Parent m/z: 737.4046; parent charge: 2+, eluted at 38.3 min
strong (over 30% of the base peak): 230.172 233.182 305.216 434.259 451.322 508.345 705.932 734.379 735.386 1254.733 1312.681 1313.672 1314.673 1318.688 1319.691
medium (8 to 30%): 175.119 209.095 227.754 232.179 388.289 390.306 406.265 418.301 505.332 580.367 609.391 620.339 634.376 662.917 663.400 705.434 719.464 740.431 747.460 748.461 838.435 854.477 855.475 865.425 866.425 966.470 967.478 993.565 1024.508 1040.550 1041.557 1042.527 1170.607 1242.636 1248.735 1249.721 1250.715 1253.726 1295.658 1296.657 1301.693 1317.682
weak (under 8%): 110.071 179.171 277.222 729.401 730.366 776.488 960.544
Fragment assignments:
451.322  y1+
508.345  y2+
609.391  y3+
740.431  y4+
854.477  y5+
1040.550  y6+
434.259  b1+
620.339  b2+
734.379  b3+
865.425  b4+
966.470  b5+
406.265  a1+
305.216  intact tag
Match: [+304.2071]-EWNMTGK[+304.2071]
Match confidence: almost certain
Mods: a TMTpro tag on the N-terminus and a TMTpro tag on K7
Elemental formula: C53[13C]14H106N12[15N]4O18S
Precursor error: +0.2 ppm
Matched intensity: 26%
Cleavages seen: 6 of 6
Species: Homo sapiens
Neutral mass: 1472.795 Da

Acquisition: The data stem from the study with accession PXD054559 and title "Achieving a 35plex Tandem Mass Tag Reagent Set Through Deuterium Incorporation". Organism: Homo sapiens. Sample conditions: material: cells. Digestion: trypsin. Ion dissociation was performed by HCD.